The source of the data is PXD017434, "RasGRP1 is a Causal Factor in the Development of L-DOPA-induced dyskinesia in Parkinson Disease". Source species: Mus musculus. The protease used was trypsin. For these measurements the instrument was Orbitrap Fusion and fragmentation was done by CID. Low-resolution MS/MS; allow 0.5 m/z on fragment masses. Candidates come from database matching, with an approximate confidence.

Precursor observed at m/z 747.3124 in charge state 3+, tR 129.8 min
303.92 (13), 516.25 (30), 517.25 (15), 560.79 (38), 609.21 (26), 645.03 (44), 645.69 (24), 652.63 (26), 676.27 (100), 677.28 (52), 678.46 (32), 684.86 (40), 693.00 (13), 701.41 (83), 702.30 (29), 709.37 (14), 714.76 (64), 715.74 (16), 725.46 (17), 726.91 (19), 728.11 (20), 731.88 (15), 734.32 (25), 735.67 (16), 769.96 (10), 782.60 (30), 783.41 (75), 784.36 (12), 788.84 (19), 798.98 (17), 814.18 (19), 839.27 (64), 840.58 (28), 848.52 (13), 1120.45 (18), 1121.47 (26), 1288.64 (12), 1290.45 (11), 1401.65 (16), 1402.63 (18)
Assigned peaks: 516.25 (y(4)) | 676.27 (y(5)) | 839.27 (y(6)) | 560.79 (y(9) 2+) | 609.21 (b(8) 2+) | 1288.64 (b(9)) | 645.03 (b(9) 2+) | 1401.65 (b(10)) | 701.41 (b(10) 2+) | 1120.45 (b(7) or y(9)) | 677.28 (y(5) 13C)
Matches:
  [+229.1629]-GDIY[+79.9663]C[+57.0215]SDPALYC[+57.0215]PDER 0.65
  [+229.1629]-GDIYC[+57.0215]S[+79.9663]DPALYC[+57.0215]PDER 0.25
These differ only in where the modification sits.
Protein match: Brain-enriched guanylate kinase-associated protein (Begain, Q68EF6)
Residues: 224-239
Species: Mus musculus
Precursor neutral mass: 2238.915 Da